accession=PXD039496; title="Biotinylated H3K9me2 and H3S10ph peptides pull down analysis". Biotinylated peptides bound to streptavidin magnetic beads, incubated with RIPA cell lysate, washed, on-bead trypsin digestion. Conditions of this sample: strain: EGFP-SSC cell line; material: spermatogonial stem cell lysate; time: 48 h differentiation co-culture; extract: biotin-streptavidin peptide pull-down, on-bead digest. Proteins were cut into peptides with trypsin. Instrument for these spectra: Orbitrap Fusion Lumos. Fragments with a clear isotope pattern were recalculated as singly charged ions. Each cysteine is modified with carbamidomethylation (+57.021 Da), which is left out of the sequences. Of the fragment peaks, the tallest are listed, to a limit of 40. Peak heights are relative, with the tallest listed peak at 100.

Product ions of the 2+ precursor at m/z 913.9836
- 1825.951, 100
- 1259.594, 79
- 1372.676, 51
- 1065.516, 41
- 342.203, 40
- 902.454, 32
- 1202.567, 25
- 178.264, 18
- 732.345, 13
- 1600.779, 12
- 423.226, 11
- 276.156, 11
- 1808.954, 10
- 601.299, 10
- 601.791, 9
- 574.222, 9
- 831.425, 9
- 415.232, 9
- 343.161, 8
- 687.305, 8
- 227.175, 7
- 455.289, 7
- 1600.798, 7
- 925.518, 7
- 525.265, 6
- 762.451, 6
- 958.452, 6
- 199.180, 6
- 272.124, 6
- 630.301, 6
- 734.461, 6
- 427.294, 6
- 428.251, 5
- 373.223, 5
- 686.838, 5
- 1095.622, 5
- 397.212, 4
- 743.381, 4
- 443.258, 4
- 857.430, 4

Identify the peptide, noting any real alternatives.
ILDLLGHYAVMNNPTR - 0.99

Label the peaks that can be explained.
1259.59 y11; 1372.68 y12; 1065.52 y9; 342.20 b3; 902.45 y8; 1202.57 y10; 732.35 y6; 601.30 y5; 601.79 y10^2; 831.43 y7; 227.18 b2; 455.29 b4; 1600.80 y14; 925.52 b8; 762.45 b7; 199.18 a2; 630.30 y11^2; 734.46 a7; 427.29 a4; 373.22 y3; 686.84 y12^2; 1095.62 b10; 743.38 y13^2; 857.43 y15^2